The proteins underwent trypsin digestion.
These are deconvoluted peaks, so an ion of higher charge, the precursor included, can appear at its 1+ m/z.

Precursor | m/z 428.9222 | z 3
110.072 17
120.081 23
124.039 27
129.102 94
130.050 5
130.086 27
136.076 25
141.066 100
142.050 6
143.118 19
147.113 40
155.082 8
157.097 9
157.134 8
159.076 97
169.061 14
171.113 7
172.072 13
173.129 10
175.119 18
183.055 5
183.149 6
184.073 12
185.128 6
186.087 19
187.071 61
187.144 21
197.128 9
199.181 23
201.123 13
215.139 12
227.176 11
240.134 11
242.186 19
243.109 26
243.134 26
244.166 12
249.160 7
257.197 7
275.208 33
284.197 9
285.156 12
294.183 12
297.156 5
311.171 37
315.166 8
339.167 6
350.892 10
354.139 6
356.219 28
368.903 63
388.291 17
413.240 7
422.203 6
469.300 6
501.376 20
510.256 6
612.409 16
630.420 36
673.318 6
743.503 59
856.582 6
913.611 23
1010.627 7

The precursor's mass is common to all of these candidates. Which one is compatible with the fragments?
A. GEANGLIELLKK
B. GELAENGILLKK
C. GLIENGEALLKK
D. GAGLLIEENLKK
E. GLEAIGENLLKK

Answer A: GEANGLIELLKK. Count the b and y ions that match: 9 for A, 5 for B, 7 for C, 4 for D and 5 for E.

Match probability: 0.99
Peaks accounted for: y1 = 147.113, y2 = 275.208, y3 = 388.291, y4 = 501.376, y5 = 630.420, y6 = 743.503, y7 = 856.582, y8 = 913.611, b2 = 187.071, y1-H2O = 129.102, y1-NH3 = 130.086, y2-H2O = 257.197, y5-H2O = 612.409, y9-NH3 = 1010.627, b2-H2O = 169.061, b4-H2O = 354.139, a2 = 159.076, int. ANG = 243.109, int. GLI = 284.197, int. NGL = 285.156, int. LIE = 356.219, int. GLIE = 413.240, int. LIEL = 469.300